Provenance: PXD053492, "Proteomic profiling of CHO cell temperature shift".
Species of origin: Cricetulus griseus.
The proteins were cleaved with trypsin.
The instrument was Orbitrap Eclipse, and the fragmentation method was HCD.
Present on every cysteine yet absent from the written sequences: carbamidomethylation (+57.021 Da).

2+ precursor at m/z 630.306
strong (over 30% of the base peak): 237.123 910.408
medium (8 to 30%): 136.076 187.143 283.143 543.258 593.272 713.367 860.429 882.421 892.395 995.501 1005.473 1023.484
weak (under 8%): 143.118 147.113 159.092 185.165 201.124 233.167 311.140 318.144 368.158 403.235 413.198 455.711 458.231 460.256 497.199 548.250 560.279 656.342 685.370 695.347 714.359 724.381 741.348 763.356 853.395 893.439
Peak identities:
237.123 → y2 +FA
724.381 → y7
311.140 → b2 +FY
368.158 → b3 +G
593.272 → b6 +PAG
853.395 → b8 +PY
910.408 → b9 +G
1023.484 → b10 +I
892.395 → b9-H2O
1005.473 → b10-H2O
283.143 → a2
995.501 → a10
318.144 → int YGP
543.258 → int PAGPYG
136.076 → Y immonium
Top hit: FYGPAGPYGIFA (0.99)
Backbone bonds with an ion: 7 of 11
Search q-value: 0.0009
From protein: Membrane-associated progesterone receptor component 2 isoform X2 (Pgrmc2, A0A8C2MME9)
Protein positions: 133-144
Taxon: Cricetulus griseus
Stretches of unproven order: F1-Y2, P4-A5, P7-Y8, F11-A12